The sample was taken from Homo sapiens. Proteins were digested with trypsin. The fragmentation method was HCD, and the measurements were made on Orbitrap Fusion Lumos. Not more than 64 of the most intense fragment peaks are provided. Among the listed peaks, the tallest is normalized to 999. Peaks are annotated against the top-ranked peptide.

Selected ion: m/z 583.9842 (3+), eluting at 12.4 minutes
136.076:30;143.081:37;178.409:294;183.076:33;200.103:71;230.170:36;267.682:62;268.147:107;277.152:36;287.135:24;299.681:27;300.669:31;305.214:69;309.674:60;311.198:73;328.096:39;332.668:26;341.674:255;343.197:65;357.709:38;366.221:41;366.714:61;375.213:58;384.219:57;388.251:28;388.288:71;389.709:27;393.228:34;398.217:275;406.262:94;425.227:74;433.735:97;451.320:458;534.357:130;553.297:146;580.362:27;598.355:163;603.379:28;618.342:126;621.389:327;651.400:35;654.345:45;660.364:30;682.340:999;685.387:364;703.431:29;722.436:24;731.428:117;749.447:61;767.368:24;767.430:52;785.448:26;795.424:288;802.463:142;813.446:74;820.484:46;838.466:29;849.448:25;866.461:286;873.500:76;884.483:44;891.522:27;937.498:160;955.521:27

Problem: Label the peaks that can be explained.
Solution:
451.320 → y1
598.355 → y2
299.681 → y2(2+)
685.387 → y3
343.197 → y3(2+)
813.446 → y4
884.483 → y5
955.521 → y6
406.262 → b1
553.297 → b2
682.340 → b3
795.424 → b4
866.461 → b5
937.498 → b6
534.357 → y2-CH4SO
267.682 → y2-CH4SO(2+)
621.389 → y3-CH4SO
311.198 → y3-CH4SO(2+)
749.447 → y4-CH4SO
398.217 → y4-H2O(2+)
820.484 → y5-CH4SO
433.735 → y5-H2O(2+)
891.522 → y6-CH4SO
618.342 → b3-CH4SO
731.428 → b4-CH4SO
802.463 → b5-CH4SO
873.500 → b6-CH4SO
654.345 → a3
767.430 → a4
838.466 → a5
143.081 → internal AA
200.103 → internal AQ
287.135 → internal AQS
305.214 → intact tag

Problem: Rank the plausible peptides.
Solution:
#1 (tmtpro)-TM(ox)ELAAQSM(ox)K(tmtpro)	99%

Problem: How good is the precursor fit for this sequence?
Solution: Using the theoretical m/z of 583.9839, one obtains an error of +0.6 ppm.

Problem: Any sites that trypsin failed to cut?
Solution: No, none.